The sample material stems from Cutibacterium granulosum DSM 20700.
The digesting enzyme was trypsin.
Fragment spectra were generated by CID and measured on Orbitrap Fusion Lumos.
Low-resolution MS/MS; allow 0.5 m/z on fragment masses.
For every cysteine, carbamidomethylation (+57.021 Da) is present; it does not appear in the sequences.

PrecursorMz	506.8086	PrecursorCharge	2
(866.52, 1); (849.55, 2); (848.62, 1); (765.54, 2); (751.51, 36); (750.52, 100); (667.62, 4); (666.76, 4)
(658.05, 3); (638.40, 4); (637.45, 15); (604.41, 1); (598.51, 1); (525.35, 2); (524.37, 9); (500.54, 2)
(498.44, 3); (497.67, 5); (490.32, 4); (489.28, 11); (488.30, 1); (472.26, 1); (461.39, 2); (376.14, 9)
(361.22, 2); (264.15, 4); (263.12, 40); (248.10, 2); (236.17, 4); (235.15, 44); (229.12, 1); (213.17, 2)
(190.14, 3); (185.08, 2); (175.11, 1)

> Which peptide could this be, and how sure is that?
YVLIYLTK, very high

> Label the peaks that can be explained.
y4 (524.37); y5 (637.45); y6 (750.52); y7 (849.55); b2 (263.12); b3 (376.14); b4 (489.28); b7 (866.52); a2 (235.15); prec-H2O++ (497.67); b4 iso1 (490.32); y4 iso1 (525.35); y5 iso1 (638.40); y6 iso1 (751.51)